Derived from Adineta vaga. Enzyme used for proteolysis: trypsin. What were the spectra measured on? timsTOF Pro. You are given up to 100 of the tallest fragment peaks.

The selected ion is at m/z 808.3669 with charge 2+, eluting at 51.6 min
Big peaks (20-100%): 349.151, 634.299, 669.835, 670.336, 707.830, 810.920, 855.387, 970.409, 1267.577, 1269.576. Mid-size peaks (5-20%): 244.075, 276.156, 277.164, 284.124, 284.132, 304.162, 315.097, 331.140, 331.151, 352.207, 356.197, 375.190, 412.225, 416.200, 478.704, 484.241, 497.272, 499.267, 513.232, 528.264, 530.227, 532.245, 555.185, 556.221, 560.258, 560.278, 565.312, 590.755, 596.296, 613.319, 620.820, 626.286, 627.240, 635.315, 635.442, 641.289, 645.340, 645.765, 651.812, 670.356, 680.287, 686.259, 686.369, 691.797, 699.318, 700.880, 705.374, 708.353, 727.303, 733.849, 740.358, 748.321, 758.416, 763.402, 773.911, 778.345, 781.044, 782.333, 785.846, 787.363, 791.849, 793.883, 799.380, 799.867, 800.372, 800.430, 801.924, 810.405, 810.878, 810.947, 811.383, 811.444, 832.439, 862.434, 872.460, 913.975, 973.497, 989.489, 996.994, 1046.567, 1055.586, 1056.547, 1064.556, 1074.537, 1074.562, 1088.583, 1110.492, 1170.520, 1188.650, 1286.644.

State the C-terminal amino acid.
R (arginine).

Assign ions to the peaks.
y2 304.162
b3-H2O 331.140
b3 349.151
b5-NH3 530.227
y11^2+ 634.299
y5 641.289
y12-NH3^2+ 699.318
y12^2+ 707.830
y6 740.358
y7 855.387
y8 970.409
y10 1170.520
y11 1267.577

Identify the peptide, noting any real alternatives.
NSFPTVDDVYSSER
Confidence: 99%
Alternative assignments: none close